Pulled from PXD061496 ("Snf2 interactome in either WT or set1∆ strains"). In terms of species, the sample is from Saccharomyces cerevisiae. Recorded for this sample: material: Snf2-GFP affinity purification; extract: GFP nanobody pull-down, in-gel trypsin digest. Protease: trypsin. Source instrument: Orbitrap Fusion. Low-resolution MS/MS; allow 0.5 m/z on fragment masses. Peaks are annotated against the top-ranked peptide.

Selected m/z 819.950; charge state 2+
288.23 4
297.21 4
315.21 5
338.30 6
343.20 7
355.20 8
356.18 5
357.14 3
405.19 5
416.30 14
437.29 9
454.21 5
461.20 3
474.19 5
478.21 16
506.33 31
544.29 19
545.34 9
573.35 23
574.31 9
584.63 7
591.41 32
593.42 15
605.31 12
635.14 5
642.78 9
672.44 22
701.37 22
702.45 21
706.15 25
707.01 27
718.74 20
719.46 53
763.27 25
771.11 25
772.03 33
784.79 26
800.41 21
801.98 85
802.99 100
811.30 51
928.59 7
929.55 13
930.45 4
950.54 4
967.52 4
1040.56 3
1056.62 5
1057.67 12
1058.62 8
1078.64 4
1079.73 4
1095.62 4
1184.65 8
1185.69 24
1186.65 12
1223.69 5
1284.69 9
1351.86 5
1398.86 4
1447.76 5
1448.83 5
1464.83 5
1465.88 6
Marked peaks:
mz,ion
288.23,y2
416.30,y3
544.29,y4
672.44,y5
800.41,y6
929.55,y7
1057.67,y8
1185.69,y9
593.42,y9++
1284.69,y10
642.78,y10++
355.20,b3
454.21,b4
967.52,b8
1095.62,b9
1223.69,b10
1351.86,b11
1464.83,b12
1040.56,y8-NH3
338.30,b3-NH3
437.29,b4-NH3
950.54,b8-NH3
1078.64,b9-NH3
1447.76,b12-NH3
811.30,precursor-H2O++
545.34,y4 isotope
930.45,y7 isotope
1058.62,y8 isotope
1186.65,y9 isotope
1448.83,b12-NH3 isotope
1465.88,b12 isotope
Hits: {"QLLVQQQ[Deamidated]QQQQLR": "55%", "QLLVQQ[Deamidated]QQQQQLR": "35%", "QLLVQ[Deamidated]QQQQQQLR": "10%"}
Source protein: SWI/SNF chromatin-remodeling complex subunit SNF5 (SNF5, P18480)
Location: 188-200
Protein's organism: Saccharomyces cerevisiae
Neutral mass: 1637.885 Da